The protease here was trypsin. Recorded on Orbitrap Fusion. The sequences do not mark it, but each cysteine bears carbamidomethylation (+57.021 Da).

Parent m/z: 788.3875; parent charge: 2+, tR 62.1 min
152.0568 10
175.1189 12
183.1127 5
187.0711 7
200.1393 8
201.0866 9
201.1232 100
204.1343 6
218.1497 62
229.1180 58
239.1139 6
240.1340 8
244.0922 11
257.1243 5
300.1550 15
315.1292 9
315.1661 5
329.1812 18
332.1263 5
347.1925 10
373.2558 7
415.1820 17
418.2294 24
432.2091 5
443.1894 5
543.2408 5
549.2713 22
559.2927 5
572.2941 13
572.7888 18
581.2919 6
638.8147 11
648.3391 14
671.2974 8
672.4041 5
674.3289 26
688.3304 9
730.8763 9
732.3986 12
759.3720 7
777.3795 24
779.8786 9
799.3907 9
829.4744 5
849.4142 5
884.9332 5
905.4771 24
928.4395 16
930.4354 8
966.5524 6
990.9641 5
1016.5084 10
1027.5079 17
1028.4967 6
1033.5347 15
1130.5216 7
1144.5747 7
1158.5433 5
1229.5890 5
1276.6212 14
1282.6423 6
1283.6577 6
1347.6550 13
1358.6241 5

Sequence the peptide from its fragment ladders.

Taking the precursor at m/z 788.3875 with its charge of 2+, we get a neutral mass of 1574.760 Da.

y ions read from the C-terminal end; the starting point is water plus a proton (19.018):
y2 218.1497: +199.1319 = a gap that fits A + K (order open)
y3 347.1925: +129.0428 = E
y4 418.2294: +71.0369 = A
y5 549.2713: +131.0419 = M
y6 648.3391: +99.0678 = V
y7 777.3795: +129.0404 = E
y8 905.4771: +128.0976 = K
y9 1033.5347: +128.0576 = Q
y11 1276.6212: +243.0865 = a gap that fits D + Q, or E + N, or G + W (order open)
y12 1347.6550: +71.0338 = A
Delta (MH+ - last y): 228.11 = a gap that fits D + L/I, or E + V, or M + P (order open)

Reading the b ions from the N-terminus, with a proton (1.007) as the start:
b2 229.1180: +228.1107 = a gap that fits D + L/I, or E + V, or M + P (order open)
b3 300.1550: +71.0370 = A
b4 415.1820: +115.0270 = D
b5 543.2408: +128.0588 = Q
b6 671.2974: +128.0566 = Q
b7 799.3907: +128.0933 = K
b8 928.4395: +129.0488 = E
b9 1027.5079: +99.0684 = V
b10 1158.5433: +131.0354 = M
b11 1229.5890: +71.0457 = A
b12 1358.6241: +129.0351 = E
Spacing between the final b ion and MH+ minus water: 199.13 = a gap that fits A + K (order open)

Sequence with mass gaps: [228.1107]ADQQKEVMAE[199.1319].

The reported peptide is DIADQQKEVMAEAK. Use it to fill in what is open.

228.1107: DI, 228.111 by calculation
199.1319: AK, 199.132 by calculation
The whole peptide comes to 1574.761 Da, against 1574.760 measured.

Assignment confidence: 99%
Ions assigned: int AD 187.0711, y2-H2O 200.1393, int AE 201.0866, a2 201.1232, y2 218.1497, b2 229.1180, int DQ 244.0922, int QQ 257.1243, b3 300.1550, int ADQ 315.1292, y3-H2O 329.1812, int MAE 332.1263, y3 347.1925, b4 415.1820, y4 418.2294, int ADQQ 443.1894, b5 543.2408, y5 549.2713, y10-H2O++ 572.2941, y10-NH3++ 572.7888, y11++ 638.8147, y6 648.3391, b6 671.2974, y12++ 674.3289, y13++ 730.8763, y7-H2O 759.3720, y7 777.3795, p-NH3++ 779.8786, b7 799.3907, y8 905.4771, b8 928.4395, y9-NH3 1016.5084, b9 1027.5079, y9 1033.5347, y10-NH3 1144.5747, b10 1158.5433, b11 1229.5890, y11 1276.6212, y12 1347.6550, b12 1358.6241